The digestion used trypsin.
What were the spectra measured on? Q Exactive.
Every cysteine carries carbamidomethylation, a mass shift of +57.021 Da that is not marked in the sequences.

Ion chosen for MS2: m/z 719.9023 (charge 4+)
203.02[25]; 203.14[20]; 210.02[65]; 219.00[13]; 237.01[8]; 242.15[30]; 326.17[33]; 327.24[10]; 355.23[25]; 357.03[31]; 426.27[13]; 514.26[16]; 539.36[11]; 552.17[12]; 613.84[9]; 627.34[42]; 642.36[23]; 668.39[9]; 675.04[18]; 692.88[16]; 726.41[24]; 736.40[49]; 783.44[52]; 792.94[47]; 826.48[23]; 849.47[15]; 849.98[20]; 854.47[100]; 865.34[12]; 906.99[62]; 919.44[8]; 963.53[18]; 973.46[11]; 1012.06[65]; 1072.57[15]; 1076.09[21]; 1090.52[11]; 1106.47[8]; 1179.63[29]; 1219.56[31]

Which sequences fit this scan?
RVEELVGAPIDIISTGPDRNETIILR (prob. 99%)

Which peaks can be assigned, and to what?
mz,ion
326.17,int PID
514.26,b4
613.84,y10++
627.34,b5
642.36,y11++
675.04,y18+++
692.88,y12++
726.41,b6
736.40,y13++
783.44,b7
792.94,y14++
826.48,a8
849.47,y15++
849.98,y15++ M+1
854.47,b8
906.99,y16++
963.53,y17++
1012.06,y18++
1076.09,y20++
1179.63,b11